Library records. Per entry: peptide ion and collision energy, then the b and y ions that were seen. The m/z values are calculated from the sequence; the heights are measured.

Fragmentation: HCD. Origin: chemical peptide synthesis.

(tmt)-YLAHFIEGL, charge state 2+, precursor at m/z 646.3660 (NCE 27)
132.102 [1] <y1+>; 189.123 [1] <y2+>; 318.166 [5] <y3+>; 357.710 [38] <b4++>; 431.250 [94] <y4+>
487.787 [53] <b6++>; 506.318 [1] <b2+>; 552.308 [100] <b7++>; 577.355 [6] <b3+>; 578.318 [3] <y5+>
580.819 [41] <b8++>; 714.414 [13] <b4+>; 715.377 [1] <y6+>; 861.482 [7] <b5+>; 974.566 [4] <b6+>

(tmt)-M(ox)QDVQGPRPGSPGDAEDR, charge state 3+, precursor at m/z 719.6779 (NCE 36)
175.119 [86] <y1+>; 290.146 [56] <y2+>; 377.206 [3] <b1+>; 380.167 [4] <y7++>; 419.188 [1] <y3+>
423.683 [1] <y8++>; 490.226 [89] <y4+>; 500.720 [8] <y10++>; 505.264 [3] <b2+>; 579.300 [8] <b8++>
605.253 [2] <y5+>; 620.291 [20] <b3+>; 627.297 [4] <y12++>; 655.808 [8] <y13++>; 662.274 [3] <y6+>
699.854 [6] <b11++>; 719.360 [51] <b4+>; 719.837 [33] <y14++>; 759.327 [20] <y7+>; 769.371 [100] <y15++>
776.891 [2] <b13++>; 826.885 [10] <y16++>; 834.404 [31] <b14++>; 846.359 [4] <y8+>; 847.418 [7] <b5+>
869.923 [8] <b15++>; 890.914 [19] <y17++>; 904.440 [7] <b6+>; 934.444 [13] <b16++>; 991.957 [18] <b17++>
1000.433 [57] <y10+>

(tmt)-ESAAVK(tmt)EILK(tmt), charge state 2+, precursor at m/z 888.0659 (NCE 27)
359.213 [35] <b1+>; 376.276 [100] <y1+>; 446.245 [16] <b2+>; 489.360 [54] <y2+>; 517.282 [20] <b3+>
544.876 [15] <y5++>; 587.348 [14] <b7++>; 588.319 [30] <b4+>; 594.410 [13] <y6++>; 602.444 [42] <y3+>
629.929 [14] <y7++>; 643.890 [24] <b8++>; 665.447 [17] <y8++>; 687.387 [40] <b5+>; 700.432 [48] <b9++>
708.963 [83] <y9++>; 731.486 [26] <y4+>; 1044.645 [16] <b6+>; 1088.744 [30] <y5+>; 1173.688 [27] <b7+>
1187.813 [15] <y6+>; 1258.850 [15] <y7+>; 1286.772 [23] <b8+>; 1399.856 [33] <b9+>; 1416.919 [11] <y9+>

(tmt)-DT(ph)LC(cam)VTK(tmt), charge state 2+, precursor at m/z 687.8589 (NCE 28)
345.197 [49] <b1+>; 376.276 [26] <y1+>; 477.323 [34] <y2+>; 526.211 [73] <b2+>; 576.392 [26] <y3+>
736.422 [42] <y4+>; 799.326 [10] <b4+>; 849.507 [100] <y5+>; 898.394 [7] <b5+>; 1030.521 [7] <y6+>

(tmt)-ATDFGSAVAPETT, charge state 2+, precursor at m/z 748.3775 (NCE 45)
120.066 [13] <y1+>; 221.113 [13] <y2+>; 301.207 [25] <b1+>; 350.156 [1] <y3+>; 402.255 [13] <b2+>
447.209 [7] <y4+>; 517.282 [100] <b3+>; 664.350 [18] <b4+>; 721.372 [30] <b5+>; 808.404 [62] <b6+>
879.441 [37] <b7+>; 978.509 [7] <b8+>

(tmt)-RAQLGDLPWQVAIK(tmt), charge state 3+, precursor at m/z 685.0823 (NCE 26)
376.276 [33] <y1+>; 435.753 [78] <b6++>; 489.360 [33] <y2+>; 492.295 [22] <b7++>; 535.832 [22] <y7++>
540.822 [11] <b8++>; 560.397 [56] <y3+>; 633.861 [22] <b9++>; 659.465 [44] <y4+>; 697.891 [100] <b10++>
747.425 [89] <b11++>; 782.943 [56] <b12++>; 787.524 [11] <y5+>; 839.486 [22] <b13++>; 983.584 [22] <b7+>
1070.656 [11] <y7+>; 1183.740 [22] <y8+>

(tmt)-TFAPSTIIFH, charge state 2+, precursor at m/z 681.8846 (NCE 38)
156.077 [100] <y1+>; 303.145 [44] <y2+>; 331.218 [11] <b1+>; 416.229 [6] <y3+>; 478.286 [22] <b2+>
549.323 [55] <b3+>; 733.408 [13] <b5+>; 834.456 [58] <b6+>; 947.540 [34] <b7+>; 1060.624 [14] <b8+>
1207.692 [10] <b9+>

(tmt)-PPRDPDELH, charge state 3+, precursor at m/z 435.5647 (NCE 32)
156.077 [80] <y1+>; 269.161 [10] <y2+>; 290.692 [4] <b3++>; 305.645 [4] <y5++>; 327.223 [2] <b1+>
348.206 [39] <b4++>; 396.732 [1] <b5++>; 398.203 [2] <y3+>; 454.245 [56] <b6++>; 513.230 [2] <y4+>
518.767 [100] <b7++>; 575.309 [34] <b8++>; 610.283 [7] <y5+>; 907.484 [1] <b6+>; 1036.526 [3] <b7+>

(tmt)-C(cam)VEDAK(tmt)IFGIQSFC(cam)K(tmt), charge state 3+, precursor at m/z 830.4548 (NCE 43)
376.276 [100] <y1+>; 390.201 [84] <b1+>; 489.269 [20] <b2+>; 536.306 [37] <y2+>; 581.321 [39] <b6++>
618.312 [22] <b3+>; 637.863 [15] <b7++>; 683.375 [16] <y3+>; 711.397 [15] <b8++>; 733.339 [74] <b4+>
739.908 [14] <b9++>; 770.407 [29] <y4+>; 796.450 [7] <b10++>; 804.376 [18] <b5+>; 879.013 [5] <y11++>
898.465 [13] <y5+>; 977.529 [5] <b13++>; 1068.571 [6] <y7+>; 1161.634 [7] <b6+>; 1215.639 [7] <y8+>
1328.723 [3] <y9+>

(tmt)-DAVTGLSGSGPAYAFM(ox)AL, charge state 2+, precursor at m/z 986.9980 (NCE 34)
345.197 [31] <b1+>; 350.174 [40] <y3+>; 416.234 [18] <b2+>; 515.303 [62] <b3+>; 616.350 [37] <b4+>
673.372 [43] <b5+>; 786.456 [100] <b6+>; 873.488 [38] <b7+>; 930.509 [38] <b8+>; 1017.541 [47] <b9+>
1074.563 [50] <b10+>; 1242.653 [45] <b12+>; 1405.716 [27] <b13+>; 1476.753 [19] <b14+>